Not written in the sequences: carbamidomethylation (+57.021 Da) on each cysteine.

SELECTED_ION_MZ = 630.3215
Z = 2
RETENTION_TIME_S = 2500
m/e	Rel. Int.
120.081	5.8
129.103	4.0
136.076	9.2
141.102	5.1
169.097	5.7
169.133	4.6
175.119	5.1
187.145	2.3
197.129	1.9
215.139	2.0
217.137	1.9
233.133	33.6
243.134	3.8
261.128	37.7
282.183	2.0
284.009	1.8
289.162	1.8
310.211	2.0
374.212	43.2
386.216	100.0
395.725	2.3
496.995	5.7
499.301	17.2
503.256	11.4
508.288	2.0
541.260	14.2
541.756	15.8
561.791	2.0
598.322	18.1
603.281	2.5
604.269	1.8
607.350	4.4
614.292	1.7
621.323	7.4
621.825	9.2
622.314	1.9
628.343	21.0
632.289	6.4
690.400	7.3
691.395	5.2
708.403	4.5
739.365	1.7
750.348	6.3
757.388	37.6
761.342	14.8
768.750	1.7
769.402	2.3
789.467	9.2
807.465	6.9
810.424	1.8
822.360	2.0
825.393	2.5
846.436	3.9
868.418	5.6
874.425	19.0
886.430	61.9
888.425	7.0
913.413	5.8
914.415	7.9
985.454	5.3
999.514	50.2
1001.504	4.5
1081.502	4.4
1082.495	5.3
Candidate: M[Oxidation]LLEEEIPGGR (prob. 99%)
Chemical formula: C53H90N14O19S
Theoretical neutral mass: 1258.6227 Da
Error: +4.5 ppm
Share of listed intensity explained: 70%
Backbone bonds with an ion: 8 of 10
Protein: Abl interactor 2 (ABI2, Q9NYB9)
Residues: 6-16
Protein's organism: Homo sapiens
Matched peaks: 175.12: y1 | 197.13: b2-CH4SO | 215.14: int. LE-CO | 233.13: a2 | 243.13: int. LE | 261.13: b2 | 289.16: y3 | 310.21: b3-CH4SO | 374.21: b3 | 386.22: y4 | 499.30: y5 | 503.26: b4 | 598.32: parent-CH4SO²⁺ | 614.29: b5-H2O | 628.34: y6 | 757.39: y7 | 761.34: b6 | 810.42: b7-CH4SO | 846.44: a7 | 868.42: y8-H2O | 874.43: b7 | 886.43: y8 | 999.51: y9

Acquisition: Sample species: Homo sapiens. Fragmentation method: HCD.